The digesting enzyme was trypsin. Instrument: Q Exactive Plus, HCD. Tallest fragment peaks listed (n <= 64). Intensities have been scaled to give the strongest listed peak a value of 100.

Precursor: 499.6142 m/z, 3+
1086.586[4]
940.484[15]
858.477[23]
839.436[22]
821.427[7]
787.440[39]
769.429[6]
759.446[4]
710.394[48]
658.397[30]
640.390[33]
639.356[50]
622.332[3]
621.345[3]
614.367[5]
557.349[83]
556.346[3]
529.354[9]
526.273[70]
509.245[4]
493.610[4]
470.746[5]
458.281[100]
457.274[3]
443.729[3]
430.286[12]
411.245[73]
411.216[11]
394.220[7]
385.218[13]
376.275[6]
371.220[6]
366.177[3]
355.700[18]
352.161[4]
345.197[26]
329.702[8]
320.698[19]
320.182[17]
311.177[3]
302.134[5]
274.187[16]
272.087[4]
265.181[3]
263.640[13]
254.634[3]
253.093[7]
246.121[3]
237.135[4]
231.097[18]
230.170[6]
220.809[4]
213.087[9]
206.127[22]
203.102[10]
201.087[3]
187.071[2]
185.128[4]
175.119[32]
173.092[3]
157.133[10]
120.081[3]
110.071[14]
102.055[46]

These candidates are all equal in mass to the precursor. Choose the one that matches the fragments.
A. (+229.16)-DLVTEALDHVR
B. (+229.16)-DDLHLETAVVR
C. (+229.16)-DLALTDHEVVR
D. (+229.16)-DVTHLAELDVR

A
Looking at matched b and y ions, we get 20 for A, 3 for B, 7 for C and 3 for D.

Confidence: 0.99
Fragment matches: immonium E = 102.055 | immonium H = 110.071 | internal AL-CO = 157.133 | internal EA-CO = 173.092 | y1 = 175.119 | internal AL = 185.128 | internal EA = 201.087 | internal TE-CO = 203.102 | y3++ = 206.127 | internal TE-H2O = 213.087 | tag ion = 230.170 | internal TE = 231.097 | internal HV = 237.135 | internal DH = 253.093 | y4-H2O++ = 254.634 | y4++ = 263.640 | y2 = 274.187 | internal TEA = 302.134 | y5-H2O++ = 311.177 | y5++ = 320.182 | b1 = 345.197 | internal DHV = 352.161 | y6++ = 355.700 | internal LDH = 366.177 | y3-NH3 = 394.220 | y7-H2O++ = 411.216 | y3 = 411.245 | a2 = 430.286 | b2 = 458.281 | y8++ = 470.746 | precursor-H2O+++ = 493.610 | y4-NH3 = 509.245 | y4 = 526.273 | a3 = 529.354 | b3 = 557.349 | y5-H2O = 621.345 | y5-NH3 = 622.332 | y5 = 639.356 | b4-H2O = 640.390 | b4 = 658.397 | y6 = 710.394 | a5 = 759.446 | b5-H2O = 769.429 | b5 = 787.440 | y7-H2O = 821.427 | y7 = 839.436 | b6 = 858.477 | y8 = 940.484 | b8 = 1086.586